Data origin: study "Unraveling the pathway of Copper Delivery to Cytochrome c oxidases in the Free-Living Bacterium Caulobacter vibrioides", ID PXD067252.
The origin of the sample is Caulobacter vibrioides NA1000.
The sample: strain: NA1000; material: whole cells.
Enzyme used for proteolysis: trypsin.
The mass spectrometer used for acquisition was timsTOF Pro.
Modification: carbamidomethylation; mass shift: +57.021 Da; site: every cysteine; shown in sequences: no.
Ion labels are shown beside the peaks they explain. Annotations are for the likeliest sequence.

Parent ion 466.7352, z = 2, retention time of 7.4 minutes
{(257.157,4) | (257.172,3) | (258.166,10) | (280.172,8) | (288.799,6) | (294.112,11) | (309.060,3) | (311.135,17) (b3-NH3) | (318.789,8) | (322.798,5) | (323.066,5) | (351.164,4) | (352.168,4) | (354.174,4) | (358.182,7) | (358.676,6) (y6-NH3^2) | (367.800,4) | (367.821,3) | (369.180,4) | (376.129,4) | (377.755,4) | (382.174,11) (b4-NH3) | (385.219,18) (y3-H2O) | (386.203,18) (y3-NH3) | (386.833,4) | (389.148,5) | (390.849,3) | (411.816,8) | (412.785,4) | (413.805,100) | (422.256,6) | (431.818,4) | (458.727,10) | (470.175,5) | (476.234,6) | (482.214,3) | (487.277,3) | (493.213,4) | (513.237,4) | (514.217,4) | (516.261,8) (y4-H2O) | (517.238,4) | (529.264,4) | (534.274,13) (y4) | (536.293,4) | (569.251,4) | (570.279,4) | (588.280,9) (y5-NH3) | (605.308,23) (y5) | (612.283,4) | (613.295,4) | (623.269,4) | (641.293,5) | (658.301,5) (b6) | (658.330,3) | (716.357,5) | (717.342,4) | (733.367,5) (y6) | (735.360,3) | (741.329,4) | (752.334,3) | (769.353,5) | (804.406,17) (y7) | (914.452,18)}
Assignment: QAQAMQQK (confidence 0.99)
Modified residues: none | Chemical formula: C37H65N13O13S | Explained intensity: 29% | Bond coverage: 5 of 7 | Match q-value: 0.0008 | Organism: Caulobacter vibrioides | Precursor neutral mass: 931.456 Da